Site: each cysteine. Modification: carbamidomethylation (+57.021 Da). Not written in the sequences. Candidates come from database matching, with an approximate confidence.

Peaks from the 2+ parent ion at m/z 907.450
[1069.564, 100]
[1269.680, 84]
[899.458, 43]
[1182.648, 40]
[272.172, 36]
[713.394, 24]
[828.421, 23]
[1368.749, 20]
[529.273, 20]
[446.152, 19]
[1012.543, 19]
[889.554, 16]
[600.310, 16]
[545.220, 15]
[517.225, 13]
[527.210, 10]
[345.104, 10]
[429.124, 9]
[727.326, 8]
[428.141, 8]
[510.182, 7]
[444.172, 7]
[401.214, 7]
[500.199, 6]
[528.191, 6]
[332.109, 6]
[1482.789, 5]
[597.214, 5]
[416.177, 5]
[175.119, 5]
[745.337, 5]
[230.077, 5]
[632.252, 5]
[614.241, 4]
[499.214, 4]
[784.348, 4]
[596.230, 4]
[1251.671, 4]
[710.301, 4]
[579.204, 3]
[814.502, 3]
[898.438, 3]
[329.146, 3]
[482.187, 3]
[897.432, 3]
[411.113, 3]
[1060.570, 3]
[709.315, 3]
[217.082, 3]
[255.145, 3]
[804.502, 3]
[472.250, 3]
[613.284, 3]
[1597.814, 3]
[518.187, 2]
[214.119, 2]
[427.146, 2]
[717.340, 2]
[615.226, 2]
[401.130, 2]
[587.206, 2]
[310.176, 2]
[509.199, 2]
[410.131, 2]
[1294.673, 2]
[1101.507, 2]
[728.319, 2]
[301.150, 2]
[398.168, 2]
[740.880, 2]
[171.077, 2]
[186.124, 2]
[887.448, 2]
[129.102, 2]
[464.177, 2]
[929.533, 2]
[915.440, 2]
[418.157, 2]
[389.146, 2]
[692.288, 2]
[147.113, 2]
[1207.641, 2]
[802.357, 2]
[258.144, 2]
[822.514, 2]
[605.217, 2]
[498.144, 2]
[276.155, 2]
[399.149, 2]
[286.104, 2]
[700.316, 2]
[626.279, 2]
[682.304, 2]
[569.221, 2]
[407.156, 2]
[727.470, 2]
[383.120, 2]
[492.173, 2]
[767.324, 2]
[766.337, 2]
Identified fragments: 175.119 y1+ +R, 272.172 y2+ +P, 401.214 y3+ +E, 472.250 y4+ +A, 529.273 y5+ +G, 600.310 y6+ +A, 713.394 y7+ +L, 828.421 y8+ +D, 899.458 y9+ +A, 1012.543 y10+ +L, 1069.564 y11+ +G, 1182.648 y12+ +L, 1269.680 y13+ +S, 1368.749 y14+ +V, 1482.789 y15+ +N, 1597.814 y16+ +N(+0.98), 217.082 b2+ +TN(+0.98), 332.109 b3+ +N(+0.98), 446.152 b4+ +N, 545.220 b5+ +V, 632.252 b6+ +S, 745.337 b7+ +L, 802.357 b8+ +G, 915.440 b9+ +L, 1101.507 b11+ +AD, 255.145 y2-NH3+, 1251.671 y13-H2O+, 428.141 b4-H2O+, 429.124 b4-NH3+, 527.210 b5-H2O+, 528.191 b5-NH3+, 614.241 b6-H2O+, 615.226 b6-NH3+, 727.326 b7-H2O+, 784.348 b8-H2O+, 897.432 b9-H2O+, 418.157 a4+, 517.225 a5+, 717.340 a7+, 887.448 a9+, 898.438 precursor-H2O++, 186.124 int(NV-CO), 214.119 int(NV), 230.077 int(N(+0.98)N), 258.144 int(SLG), 301.150 int(NVS), 329.146 int(N(+0.98)NV), 345.104 int(N(+0.98)N(+0.98)N), 416.177 int(N(+0.98)NVS), 444.172 int(N(+0.98)N(+0.98)NV)
Proposed peptide: TN(+0.98)N(+0.98)NVSLGLADLAGAEPR, 0.98
Modifications: deamidation on N2 and deamidation on N3
Calculated mass: 1812.8854 Da
Bond coverage: 16 of 17
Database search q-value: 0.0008
Protein match: Photosystem II extrinsic protein V (psbV, Q55013)

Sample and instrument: Sample origin: Synechocystis sp. PCC 6803 substr. GT-I. Recorded for this sample: strain: PCC 6803 substrain GT-I; material: cells; medium: BG-11; setting: turbidostat photobioreactor, artificial day-night light regime, 7% CO2. The digest was prepared with trypsin. The spectra come from Q Exactive HF, and fragmentation was by HCD.